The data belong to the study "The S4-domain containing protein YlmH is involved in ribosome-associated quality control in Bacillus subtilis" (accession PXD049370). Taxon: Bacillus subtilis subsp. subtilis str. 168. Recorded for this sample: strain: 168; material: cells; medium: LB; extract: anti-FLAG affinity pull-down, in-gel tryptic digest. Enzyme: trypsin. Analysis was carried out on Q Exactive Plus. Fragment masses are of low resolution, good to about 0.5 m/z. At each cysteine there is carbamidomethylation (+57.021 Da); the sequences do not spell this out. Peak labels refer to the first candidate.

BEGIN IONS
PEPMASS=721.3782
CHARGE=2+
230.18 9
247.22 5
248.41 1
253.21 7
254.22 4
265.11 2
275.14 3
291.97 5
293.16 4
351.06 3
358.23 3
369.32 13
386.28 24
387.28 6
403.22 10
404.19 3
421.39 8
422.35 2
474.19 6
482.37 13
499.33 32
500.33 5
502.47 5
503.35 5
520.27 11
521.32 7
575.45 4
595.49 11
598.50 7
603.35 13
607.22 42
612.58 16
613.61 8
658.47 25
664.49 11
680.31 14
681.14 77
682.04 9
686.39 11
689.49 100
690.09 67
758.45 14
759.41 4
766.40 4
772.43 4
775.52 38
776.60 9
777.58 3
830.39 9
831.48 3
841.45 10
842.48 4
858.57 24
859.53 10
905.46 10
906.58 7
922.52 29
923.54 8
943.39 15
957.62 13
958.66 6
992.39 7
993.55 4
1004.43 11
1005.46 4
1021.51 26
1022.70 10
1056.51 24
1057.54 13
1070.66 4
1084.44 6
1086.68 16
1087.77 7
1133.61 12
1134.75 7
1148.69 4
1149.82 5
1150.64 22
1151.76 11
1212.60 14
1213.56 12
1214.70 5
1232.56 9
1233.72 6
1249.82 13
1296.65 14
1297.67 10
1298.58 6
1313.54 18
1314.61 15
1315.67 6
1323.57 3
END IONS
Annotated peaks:
mz,ion
230.18,y2
386.28,y3
499.33,y4
612.58,y5
775.52,y6
922.52,y7
1021.51,y8
1150.64,y9
1313.54,y10
421.39,b3
520.27,b4
830.39,b6
943.39,b7
1056.51,b8
1212.60,b9
607.22,b9++
482.37,y4-NH3
758.45,y6-NH3
905.46,y7-NH3
1133.61,y9-NH3
1296.65,y10-NH3
275.14,b2-NH3
403.22,b3-H2O
387.28,y3 13C
422.35,b3 13C
500.33,y4 13C
759.41,y6-NH3 13C
776.60,y6 13C
831.48,b6 13C
923.54,y7 13C
1022.70,y8 13C
1057.54,b8 13C
1134.75,y9-NH3 13C
1151.76,y9 13C
1213.56,b9 13C
1297.67,y10-NH3 13C
1314.61,y10 13C
Candidates, best first:
- KYEVM(ox)YIIRPN (very high, 99%)
Mods: oxidation on M5 | Mass error: -1.2 ppm | Precursor neutral mass: 1440.742 Da